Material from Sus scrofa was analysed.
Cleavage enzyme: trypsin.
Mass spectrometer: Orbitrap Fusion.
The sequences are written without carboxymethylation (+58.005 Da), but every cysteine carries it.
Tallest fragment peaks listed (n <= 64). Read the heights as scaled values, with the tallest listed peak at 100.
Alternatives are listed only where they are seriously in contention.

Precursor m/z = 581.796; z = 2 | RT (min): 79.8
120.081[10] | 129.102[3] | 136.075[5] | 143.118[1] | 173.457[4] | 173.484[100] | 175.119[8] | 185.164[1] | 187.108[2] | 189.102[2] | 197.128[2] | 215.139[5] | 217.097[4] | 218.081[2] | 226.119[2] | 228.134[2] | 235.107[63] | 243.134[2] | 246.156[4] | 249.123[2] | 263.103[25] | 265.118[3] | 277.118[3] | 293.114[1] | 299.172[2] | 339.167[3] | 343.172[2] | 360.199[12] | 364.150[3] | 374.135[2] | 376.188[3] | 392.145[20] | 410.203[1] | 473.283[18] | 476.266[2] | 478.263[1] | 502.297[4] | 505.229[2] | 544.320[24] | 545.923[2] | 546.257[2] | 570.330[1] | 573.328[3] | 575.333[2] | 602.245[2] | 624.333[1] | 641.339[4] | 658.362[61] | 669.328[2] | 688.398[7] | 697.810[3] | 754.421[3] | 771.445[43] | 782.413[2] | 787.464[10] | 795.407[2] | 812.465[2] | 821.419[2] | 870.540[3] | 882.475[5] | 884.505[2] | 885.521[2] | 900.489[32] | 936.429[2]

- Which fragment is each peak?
  175.119 (y1); 246.156 (y2); 360.199 (y3); 473.283 (y4); 544.320 (y5); 658.362 (y6); 771.445 (y7); 900.489 (y8); 263.103 (b2); 392.145 (b3); 505.229 (b4); 343.172 (y3-NH3); 641.339 (y6-NH3); 754.421 (y7-NH3); 882.475 (y8-H2O); 374.135 (b3-H2O); 602.245 (b5-NH3); 235.107 (a2); 364.150 (a3); 215.139 (internal EL-CO); 228.134 (internal LN); 243.134 (internal EL); 249.123 (internal FE-CO); 277.118 (internal FE); 299.172 (internal LNA); 120.081 (imm(F))

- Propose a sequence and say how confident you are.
  DFELNALNAR (confidence 0.99)